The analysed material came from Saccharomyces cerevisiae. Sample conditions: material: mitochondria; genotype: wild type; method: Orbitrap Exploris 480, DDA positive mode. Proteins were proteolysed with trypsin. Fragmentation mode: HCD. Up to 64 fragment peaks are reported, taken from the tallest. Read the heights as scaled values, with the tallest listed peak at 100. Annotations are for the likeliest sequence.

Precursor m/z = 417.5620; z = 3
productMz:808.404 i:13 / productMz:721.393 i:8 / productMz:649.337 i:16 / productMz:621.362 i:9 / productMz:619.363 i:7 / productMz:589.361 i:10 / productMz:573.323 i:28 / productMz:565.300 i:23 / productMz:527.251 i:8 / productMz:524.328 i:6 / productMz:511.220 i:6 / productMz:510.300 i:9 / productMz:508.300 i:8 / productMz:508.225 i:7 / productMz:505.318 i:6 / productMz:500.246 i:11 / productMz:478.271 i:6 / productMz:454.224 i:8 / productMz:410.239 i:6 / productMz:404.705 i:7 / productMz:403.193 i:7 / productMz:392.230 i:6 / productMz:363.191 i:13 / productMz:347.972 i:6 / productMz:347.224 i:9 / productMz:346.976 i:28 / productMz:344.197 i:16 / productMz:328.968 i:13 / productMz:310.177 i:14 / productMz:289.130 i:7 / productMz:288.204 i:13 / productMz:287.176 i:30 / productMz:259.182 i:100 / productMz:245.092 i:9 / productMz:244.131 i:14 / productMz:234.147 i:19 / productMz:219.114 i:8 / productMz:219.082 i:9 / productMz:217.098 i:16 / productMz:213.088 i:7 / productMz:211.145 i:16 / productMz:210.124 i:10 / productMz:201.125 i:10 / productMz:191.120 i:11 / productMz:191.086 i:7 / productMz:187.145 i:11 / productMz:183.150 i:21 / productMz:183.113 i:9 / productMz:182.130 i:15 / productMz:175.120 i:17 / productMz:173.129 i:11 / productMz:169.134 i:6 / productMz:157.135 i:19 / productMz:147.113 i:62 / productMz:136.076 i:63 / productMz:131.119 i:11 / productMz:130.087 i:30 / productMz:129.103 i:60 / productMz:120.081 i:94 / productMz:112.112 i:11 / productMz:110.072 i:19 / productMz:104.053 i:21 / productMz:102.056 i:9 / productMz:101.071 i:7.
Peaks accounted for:
ion	m/z
y1	147.113
y2	234.147
y3	347.224
y4	478.271
y5	565.300
b2	244.131
y1-H2O	129.103
y1-NH3	130.087
Imm-E	102.056
Imm-M	104.053
Candidate: KDLESLSMISK
Confidence in the match: 99%
PTMs: none | Molecular formula: C53H95N13O19S | Precursor error: +4.3 ppm | Bonds covered: 6 of 10 | Protein match: Exoribonuclease II, mitochondrial (DSS1, P39112) | Position in protein: 683-693 | Species: Saccharomyces cerevisiae | Neutral mass: 1249.664 Da